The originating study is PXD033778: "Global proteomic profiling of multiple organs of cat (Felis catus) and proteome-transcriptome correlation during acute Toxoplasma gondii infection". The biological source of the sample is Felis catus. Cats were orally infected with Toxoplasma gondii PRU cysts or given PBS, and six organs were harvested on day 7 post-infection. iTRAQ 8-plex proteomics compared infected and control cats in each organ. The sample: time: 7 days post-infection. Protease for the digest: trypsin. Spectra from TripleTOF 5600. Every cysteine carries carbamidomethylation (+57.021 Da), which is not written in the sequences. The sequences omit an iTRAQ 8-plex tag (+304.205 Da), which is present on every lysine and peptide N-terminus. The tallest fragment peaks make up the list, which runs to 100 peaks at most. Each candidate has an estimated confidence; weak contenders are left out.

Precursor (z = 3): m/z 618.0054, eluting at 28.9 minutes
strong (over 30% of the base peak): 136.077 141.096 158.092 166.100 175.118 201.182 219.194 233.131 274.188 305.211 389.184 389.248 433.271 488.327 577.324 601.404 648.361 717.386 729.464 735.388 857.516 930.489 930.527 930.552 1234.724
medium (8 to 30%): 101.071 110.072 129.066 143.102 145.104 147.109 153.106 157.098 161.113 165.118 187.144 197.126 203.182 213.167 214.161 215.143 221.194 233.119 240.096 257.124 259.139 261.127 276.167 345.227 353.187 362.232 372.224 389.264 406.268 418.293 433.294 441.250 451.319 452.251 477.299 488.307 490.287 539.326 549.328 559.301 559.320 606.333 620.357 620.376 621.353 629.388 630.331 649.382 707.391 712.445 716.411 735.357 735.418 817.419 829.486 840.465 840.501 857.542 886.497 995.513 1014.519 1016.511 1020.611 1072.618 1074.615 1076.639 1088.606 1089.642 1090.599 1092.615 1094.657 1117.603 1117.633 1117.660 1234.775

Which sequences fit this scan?
QGSASPYQQLVLTR, very likely

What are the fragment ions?
101.071: imm(Q) | 136.077: imm(Y) | 158.092: y1-17 | 175.118: y1 | 259.139: y2-17 | 276.167: y2 | 305.211: intact tag | 372.224: y3-17 | 389.184: internal PYQ | 389.248: y3 | 433.271: b1 | 488.327: y4 | 490.287: b2 | 549.328: a3 | 559.320: y9^2 | 577.324: b3 | 601.404: y5 | 648.361: b4 | 712.445: y6-17 | 717.386: b5-18 | 729.464: y6 | 735.388: b5 | 840.501: y7-17 | 857.516: y7 | 995.513: b7 | 1117.633: y9

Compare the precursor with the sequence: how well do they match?
Using the theoretical m/z of 618.0125, one obtains an error of -11.5 ppm.

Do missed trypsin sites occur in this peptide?
Missed cleavages: none.